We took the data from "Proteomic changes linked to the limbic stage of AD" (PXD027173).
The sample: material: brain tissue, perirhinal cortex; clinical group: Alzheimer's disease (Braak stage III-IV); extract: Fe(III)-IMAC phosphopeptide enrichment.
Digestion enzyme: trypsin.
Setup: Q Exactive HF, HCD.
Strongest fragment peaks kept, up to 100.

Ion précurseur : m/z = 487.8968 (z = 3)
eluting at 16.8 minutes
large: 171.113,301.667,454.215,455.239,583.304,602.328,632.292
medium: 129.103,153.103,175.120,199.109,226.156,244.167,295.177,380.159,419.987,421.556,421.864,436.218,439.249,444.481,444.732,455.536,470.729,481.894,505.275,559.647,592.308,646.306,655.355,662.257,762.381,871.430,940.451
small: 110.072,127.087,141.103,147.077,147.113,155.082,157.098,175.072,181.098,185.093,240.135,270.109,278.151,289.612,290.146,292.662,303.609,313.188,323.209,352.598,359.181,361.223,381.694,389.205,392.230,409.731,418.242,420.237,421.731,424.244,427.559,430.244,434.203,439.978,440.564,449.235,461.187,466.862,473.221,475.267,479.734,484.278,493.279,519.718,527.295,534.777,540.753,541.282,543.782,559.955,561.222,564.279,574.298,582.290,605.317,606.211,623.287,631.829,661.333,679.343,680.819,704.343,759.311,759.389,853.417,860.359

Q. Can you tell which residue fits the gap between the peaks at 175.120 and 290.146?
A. The match is aspartate (D): gap 115.026, residue mass 115.027.

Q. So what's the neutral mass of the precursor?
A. The value is 1460.669 Da, the product of (m/z − 1.00728) and 3.

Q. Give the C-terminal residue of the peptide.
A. R (arginine).

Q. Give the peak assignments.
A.
ion	m/z
y5(2+)	301.667
a2	171.113
y11-H3PO4(2+)	583.304
y11(2+)	632.292
y12(3+)	454.215
y5	602.328
parent-H3PO4(3+)	455.239
y8(2+)	436.218
b2	199.109
internal PK	226.156
y1	175.120
y8	871.430
internal PKS[+79.9663]PGD	662.257
y4	505.275
y9-H3PO4	940.451
b8-H3PO4	762.381
y11(3+)	421.864
y9-H3PO4(2+)	470.729
parent-H2O(3+)	481.894
internal PSK-H2O	295.177
y12(2+)	680.819
y3	418.242
internal PG-CO	127.087
internal PG	155.082
b5-H3PO4	493.279
b3-H2O	278.151
y10-H3PO4(2+)	534.777
b2-H2O	181.098
y12-H3PO4(2+)	631.829
b8	860.359
y11-H2O(2+)	623.287
y2	290.146
y5-H2O(2+)	292.662
internal PSK	313.188
internal PGD	270.109
y8-H2O	853.417
internal PS	185.093
y6(2+)	359.181
y9(2+)	519.718
internal PGDPSK	582.290
internal PS-CO	157.098
internal PPK	323.209
b8-H3PO4(2+)	381.694

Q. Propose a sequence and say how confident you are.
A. TPPKS[+79.9663]PGDPSKDR
Assignment confidence: 99%
Close rivals: nothing close